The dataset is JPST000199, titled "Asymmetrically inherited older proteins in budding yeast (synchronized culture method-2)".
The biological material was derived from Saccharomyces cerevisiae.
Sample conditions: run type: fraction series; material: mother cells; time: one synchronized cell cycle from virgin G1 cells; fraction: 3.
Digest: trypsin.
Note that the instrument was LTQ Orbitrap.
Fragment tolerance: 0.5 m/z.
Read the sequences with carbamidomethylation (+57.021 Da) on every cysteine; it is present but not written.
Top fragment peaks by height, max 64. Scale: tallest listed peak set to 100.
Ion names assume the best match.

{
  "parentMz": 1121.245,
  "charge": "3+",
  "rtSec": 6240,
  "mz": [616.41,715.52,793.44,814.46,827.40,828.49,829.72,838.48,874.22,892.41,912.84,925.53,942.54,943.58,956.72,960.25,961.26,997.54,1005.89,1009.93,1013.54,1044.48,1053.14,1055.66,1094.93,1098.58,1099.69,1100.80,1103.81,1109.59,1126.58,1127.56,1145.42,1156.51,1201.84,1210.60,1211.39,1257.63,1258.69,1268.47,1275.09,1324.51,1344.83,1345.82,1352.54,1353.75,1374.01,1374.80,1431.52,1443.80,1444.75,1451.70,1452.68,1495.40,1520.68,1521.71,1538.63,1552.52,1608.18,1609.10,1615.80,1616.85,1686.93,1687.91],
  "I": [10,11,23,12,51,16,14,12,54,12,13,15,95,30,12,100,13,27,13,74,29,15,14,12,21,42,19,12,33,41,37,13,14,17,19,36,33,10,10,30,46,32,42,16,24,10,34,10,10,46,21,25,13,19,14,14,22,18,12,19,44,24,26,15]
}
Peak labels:
* 960.25 = b19++
* 942.54 = y8
* 1009.93 = b20++
* 874.22 = b17++
* 827.40 = b8
* 1275.09 = b25++
* 1443.80 = y13
* 1615.80 = y15
* 1344.83 = y12
* 1098.58 = a11
* 1109.59 = y21-H2O++ or b11-NH3
* 1126.58 = b11
* 1210.60 = b24++ or y23++
* 1374.01 = b27++
* 1103.81 = b22++
* 1324.51 = b26++
* 1268.47 = y24++
* 943.58 = y8 isotope
* 1013.54 = b10
* 1686.93 = y16
* 1451.70 = b14
* 1616.85 = y15 isotope
* 1352.54 = b13
* 1538.63 = b15
* 1444.75 = y13 isotope
* 1495.40 = b29++
* 1201.84 = y23-H2O++ or b24-H2O++
* 1345.82 = y12 isotope
* 828.49 = b8 isotope
* 1687.91 = y16 isotope
* 925.53 = y8-NH3
* 1053.14 = b21++
* 1520.68 = b15-H2O
* 1452.68 = b14 isotope
* 1005.89 = y19++
* 912.84 = y17++
* 1127.56 = b11 isotope
* 814.46 = y7
* 1055.66 = y9
* 838.48 = b16++
* 1608.18 = b31++
* 715.52 = y6
* 616.41 = y5
* 1257.63 = y11
* 1258.69 = y11 isotope
Likeliest peptide: RVGNVGEDDAIPEVSHAGDVSTTLQVVNELLK
Confidence: firm
Modified residues: none | Formula: C143H237N41O52 | Calculated mass: 3360.7161 Da | Explained intensity: 81% | Backbone bonds with an ion: 19 of 31 | From protein: Elongation factor 3A (YEF3, P16521) | Protein positions: 319-350 | Species: Saccharomyces cerevisiae | Observed mass: 3360.713 Da | Order not fixed by the main ion series: R1-D8, D9-A10, P12-E13, G18-D19, N28-E29